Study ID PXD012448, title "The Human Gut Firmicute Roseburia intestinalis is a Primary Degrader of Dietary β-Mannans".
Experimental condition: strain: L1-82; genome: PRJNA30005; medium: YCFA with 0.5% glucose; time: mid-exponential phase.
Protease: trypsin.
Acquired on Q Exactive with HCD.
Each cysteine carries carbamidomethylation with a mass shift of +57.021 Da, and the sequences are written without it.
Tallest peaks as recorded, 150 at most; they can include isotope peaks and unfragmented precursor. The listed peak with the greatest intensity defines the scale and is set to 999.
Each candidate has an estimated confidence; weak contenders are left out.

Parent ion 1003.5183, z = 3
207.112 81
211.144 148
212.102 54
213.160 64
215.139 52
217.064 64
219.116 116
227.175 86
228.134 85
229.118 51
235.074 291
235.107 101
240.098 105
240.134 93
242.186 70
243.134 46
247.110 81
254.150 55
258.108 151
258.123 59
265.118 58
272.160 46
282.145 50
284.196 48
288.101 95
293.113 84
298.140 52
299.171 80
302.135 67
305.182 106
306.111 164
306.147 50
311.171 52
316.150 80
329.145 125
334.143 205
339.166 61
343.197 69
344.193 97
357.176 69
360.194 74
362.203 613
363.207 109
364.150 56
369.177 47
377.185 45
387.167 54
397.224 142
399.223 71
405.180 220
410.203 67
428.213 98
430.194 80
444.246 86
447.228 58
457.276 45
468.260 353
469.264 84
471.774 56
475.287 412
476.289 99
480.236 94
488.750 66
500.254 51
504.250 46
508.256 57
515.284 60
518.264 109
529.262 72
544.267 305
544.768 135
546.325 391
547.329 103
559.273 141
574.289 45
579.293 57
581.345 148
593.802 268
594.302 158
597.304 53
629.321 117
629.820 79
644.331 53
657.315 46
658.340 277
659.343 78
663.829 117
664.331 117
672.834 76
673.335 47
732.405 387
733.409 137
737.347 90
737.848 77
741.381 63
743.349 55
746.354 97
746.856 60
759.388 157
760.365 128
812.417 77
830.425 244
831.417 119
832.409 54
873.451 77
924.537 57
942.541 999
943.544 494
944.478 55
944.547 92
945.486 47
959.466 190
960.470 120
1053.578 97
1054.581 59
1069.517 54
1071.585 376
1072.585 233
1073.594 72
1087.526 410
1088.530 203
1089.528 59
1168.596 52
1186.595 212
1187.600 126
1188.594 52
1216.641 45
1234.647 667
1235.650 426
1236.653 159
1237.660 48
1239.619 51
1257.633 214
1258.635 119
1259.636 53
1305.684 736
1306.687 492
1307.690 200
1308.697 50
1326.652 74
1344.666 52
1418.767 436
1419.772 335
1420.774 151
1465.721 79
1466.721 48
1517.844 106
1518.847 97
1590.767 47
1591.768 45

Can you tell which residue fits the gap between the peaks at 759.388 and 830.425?
gap=71.037; residue=alanine (A); residue mass=71.037

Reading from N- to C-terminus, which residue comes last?
K = lysine.

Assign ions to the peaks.
305.182 [y3+ +TGK]; 362.203 [y4+ +G]; 475.287 [y5+ +I]; 546.325 [y6+ +A]; 732.405 [y7+ +W]; 942.541 [y9+ +PI]; 471.774 [y9++]; 1071.585 [y10+ +E]; 1234.647 [y11+ +Y]; 1305.684 [y12+ +A]; 1418.767 [y13+ +I]; 1517.844 [y14+ +V]; 316.150 [b3+ +SDL]; 444.246 [b4+ +K]; 559.273 [b5+ +D]; 658.340 [b6+ +V]; 759.388 [b7+ +T]; 830.425 [b8+ +A]; 959.466 [b9+ +E]; 480.236 [b9++]; 1087.526 [b10+ +Q]; 544.267 [b10++]; 1186.595 [b11+ +V]; 593.802 [b11++]; 1257.633 [b12+ +A]; 629.321 [b12++]; 1344.666 [b13+ +S]; 672.834 [b13++]; 746.354 [b14++ +M(+15.99)]; 1590.767 [b15+ +V]; 344.193 [y4-H2O+]; 457.276 [y5-H2O+]; 924.537 [y9-H2O+]; 1053.578 [y10-H2O+]; 1216.641 [y11-H2O+]; 298.140 [b3-H2O+]; 741.381 [b7-H2O+]; 812.417 [b8-H2O+]; 1069.517 [b10-H2O+]; 1239.619 [b12-H2O+]; 1326.652 [b13-H2O+]; 663.829 [b13-H2O++]; 737.347 [b14-H2O++]; 207.112 [AY-CO internal]; 211.144 [PI internal]; 213.160 [VI internal]; 217.064 [SM(+15.99)-H2O internal]; 219.116 [M(+15.99)V-CO internal]; 228.134 [QV internal]; 229.118 [DL internal]; 235.074 [SM(+15.99) internal]; 235.107 [AY internal]; 240.098 [EQ-H2O internal]; 242.186 [LK internal]; 247.110 [M(+15.99)V internal]; 254.150 [VTA-H2O internal]; 258.108 [EQ internal]; 258.123 [WA internal]; 265.118 [YE-CO internal]; 272.160 [VTA internal]; 284.196 [VIA internal]; 288.101 [ASM(+15.99)-H2O internal]; 293.113 [YE internal]; 299.171 [QVA internal]; 302.135 [TAE internal]; 306.111 [ASM(+15.99) internal]; 329.145 [AEQ internal]; 334.143 [SM(+15.99)V internal]; 339.166 [EQV-H2O internal]; 343.197 [KDV internal]; 357.176 [EQV internal]; 360.194 [M(+15.99)VI internal]; 364.150 [AYE internal]; 397.224 [PIW internal]; 405.180 [VASM(+15.99) internal]; 428.213 [AEQV internal]; 430.194 [TAEQ internal]; 447.228 [SM(+15.99)VI internal]; 468.260 [PIWA internal]; 581.345 [PIWAI internal]; 363.207 [y4+ isotope]; 469.264 [PIWA internal isotope]; 476.289 [y5+ isotope]; 544.768 [b10++ isotope]; 547.329 [y6+ isotope]; 594.302 [b11++ isotope]; 629.820 [b12++ isotope]; 659.343 [b6+ isotope]; 664.331 [b13-H2O++ isotope]; 673.335 [b13++ isotope]; 733.409 [y7+ isotope]; 737.848 [b14-H2O++ isotope]; 746.856 [b14++ isotope]; 943.544 [y9+ isotope]; 944.547 [y9+ 2nd isotope]; 960.470 [b9+ isotope]; 1054.581 [y10-H2O+ isotope]; 1072.585 [y10+ isotope]; 1073.594 [y10+ 2nd isotope]; 1088.530 [b10+ isotope]; 1089.528 [b10+ 2nd isotope]; 1187.600 [b11+ isotope]; 1188.594 [b11+ 2nd isotope]; 1235.650 [y11+ isotope]; 1236.653 [y11+ 2nd isotope]; 1237.660 [y11+ 3rd isotope]; 1258.635 [b12+ isotope]; 1259.636 [b12+ 2nd isotope]; 1306.687 [y12+ isotope]; 1307.690 [y12+ 2nd isotope]; 1308.697 [y12+ 3rd isotope]; 1419.772 [y13+ isotope]; 1420.774 [y13+ 2nd isotope]; 1518.847 [y14+ isotope]; 1591.768 [b15+ isotope]

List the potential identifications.
SDLKDVTAEQVASM(+15.99)VIAYEPIWAIGTGK
ID confidence: 99%

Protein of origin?
Triosephosphate isomerase (tpiA, C7GDN1), residues 149 to 176.

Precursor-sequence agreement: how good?
+3.9 ppm, based on a calculated m/z of 1003.5144.